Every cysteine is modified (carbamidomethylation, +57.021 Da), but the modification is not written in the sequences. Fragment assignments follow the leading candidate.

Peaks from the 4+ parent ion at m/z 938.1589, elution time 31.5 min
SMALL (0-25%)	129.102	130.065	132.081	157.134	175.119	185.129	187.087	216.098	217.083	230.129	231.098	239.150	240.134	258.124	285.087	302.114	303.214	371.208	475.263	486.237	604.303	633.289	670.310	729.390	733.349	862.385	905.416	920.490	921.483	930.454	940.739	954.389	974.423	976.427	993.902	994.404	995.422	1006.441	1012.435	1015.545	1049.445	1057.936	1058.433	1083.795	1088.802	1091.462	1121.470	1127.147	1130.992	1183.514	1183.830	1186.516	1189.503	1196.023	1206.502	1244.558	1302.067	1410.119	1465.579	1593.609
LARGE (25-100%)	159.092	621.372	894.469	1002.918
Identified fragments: 303.214 = y2 +RK, 475.263 = y4 +GD, 159.092 = y4^3+, 604.303 = y5 +E, 733.349 = y6 +E, 862.385 = y7 +E, 976.427 = y8 +N, 1091.462 = y9 +D, 1206.502 = y10 +D, 1593.609 = y13 +EEE, 954.389 = y16^2+ +GEK, 1002.918 = y17^2+ +P, 1130.992 = y19^2+ +KQ, 1244.558 = y21^2+ +VQ, 1302.067 = y22^2+ +D, 1410.119 = y24^2+ +SE, 1088.802 = y28^3+, 1127.147 = y29^3+ +D, 185.129 = b2 +LA, 371.208 = b3 +W, 486.237 = b4 +D, 1006.441 = b26^3+, 1049.445 = b27^3+ +E, 129.102 = y1-H2O, 993.902 = y17-H2O^2+, 994.404 = y17-NH3^2+, 1057.936 = y18-H2O^2+, 1058.433 = y18-NH3^2+, 1186.516 = y20-NH3^2+, 157.134 = a2, 216.098 = int(NT), 217.083 = int(DT), 230.129 = int(AW-CO), 231.098 = int(TE), 258.124 = int(AW), 302.114 = int(WD)
Rank 1: LAWDTENTSEDVQKQPGEKEEEDDNEEEGDRK (prob. 99%)
Mods: none; Molecular formula: C152H233N43O68; Intensity explained: 55%; Bonds covered: 18 of 31; Protein: Nuclear protein MDM1 (MDM1, Q8TC05); Position in protein: 442-473; Organism: Homo sapiens

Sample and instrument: The sample was obtained from Homo sapiens. The study identifies the protein content of purified human centrosomes. Two independently prepared centrosome fractions were analysed by nanoLC-MS/MS and their protein contents compared. Conditions of this sample: material: purified centrosomes; extract: centrosome fraction; method: nanoLC-MS/MS, Q Exactive. Proteins were cut into peptides with trypsin. Ions fragmented via HCD.